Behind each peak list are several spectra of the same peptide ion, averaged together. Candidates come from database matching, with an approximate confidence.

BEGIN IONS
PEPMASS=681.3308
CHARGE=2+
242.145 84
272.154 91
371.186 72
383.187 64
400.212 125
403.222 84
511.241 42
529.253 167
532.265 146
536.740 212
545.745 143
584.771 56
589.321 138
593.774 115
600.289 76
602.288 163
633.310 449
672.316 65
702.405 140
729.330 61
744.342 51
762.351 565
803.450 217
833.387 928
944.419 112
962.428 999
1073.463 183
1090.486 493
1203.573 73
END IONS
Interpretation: SALQEAETELDR (confidence 99%)
PTMs: none; Bonds covered: 8 of 11; Residues the ladder does not order: S1-A2, L10-R12
Peak assignments: 403.222: y3 +LDR | 532.265: y4 +E | 633.310: y5 +T | 762.351: y6 +E | 833.387: y7 +A | 962.428: y8 +E | 1090.486: y9 +Q | 545.745: y9^2 | 1203.573: y10 +L | 602.288: y10^2 | 272.154: b3 +SAL | 400.212: b4 +Q | 529.253: b5 +E | 600.289: b6 +A | 729.330: b7 +E | 744.342: y6-H2O | 944.419: y8-H2O | 1073.463: y9-NH3 | 536.740: y9-H2O^2 | 593.774: y10-NH3^2 | 383.187: b4-NH3 | 511.241: b5-H2O | 672.316: precursor-H2O^2 | 242.145: int. LQ | 371.186: int. LQE

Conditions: This sample is of Zea mays origin. Peptides were fragmented with CID.